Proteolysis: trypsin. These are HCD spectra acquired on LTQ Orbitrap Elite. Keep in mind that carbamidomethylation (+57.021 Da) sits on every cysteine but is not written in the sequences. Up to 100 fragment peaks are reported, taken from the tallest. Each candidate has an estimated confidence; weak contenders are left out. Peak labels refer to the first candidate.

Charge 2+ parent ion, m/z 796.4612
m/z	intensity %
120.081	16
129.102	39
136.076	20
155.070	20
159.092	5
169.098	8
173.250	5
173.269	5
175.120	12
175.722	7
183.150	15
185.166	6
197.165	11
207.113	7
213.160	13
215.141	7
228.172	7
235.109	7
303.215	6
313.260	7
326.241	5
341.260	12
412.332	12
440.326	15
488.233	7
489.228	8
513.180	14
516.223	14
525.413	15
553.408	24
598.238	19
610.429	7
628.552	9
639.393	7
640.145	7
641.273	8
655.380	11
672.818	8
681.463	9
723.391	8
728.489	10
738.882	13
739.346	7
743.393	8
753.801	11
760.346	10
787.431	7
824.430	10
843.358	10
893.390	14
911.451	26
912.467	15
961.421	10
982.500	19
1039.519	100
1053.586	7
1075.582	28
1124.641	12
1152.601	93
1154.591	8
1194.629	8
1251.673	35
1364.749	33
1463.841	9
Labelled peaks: y1+ (175.120) | y7+ (723.391) | y8+ (824.430) | y9+ (911.451) | y10+ (982.500) | y11+ (1039.519) | y12+ (1152.601) | y13+ (1251.673) | y14+ (1364.749) | y15+ (1463.841) | b2+ (228.172) | b3+ (341.260) | b4+ (440.326) | b5+ (553.408) | b6+ (610.429) | b7+ (681.463) | a3+ (313.260) | a4+ (412.332) | a5+ (525.413) | internal VL-CO (185.166) | internal VL (213.160) | imm(Y) (136.076)
Peptide matches:
1) KVLVIGASTGYGLASR - 99%
Elemental formula: C71H122N20O21 | Precursor error: -0.9 ppm | Bond coverage: 10 of 15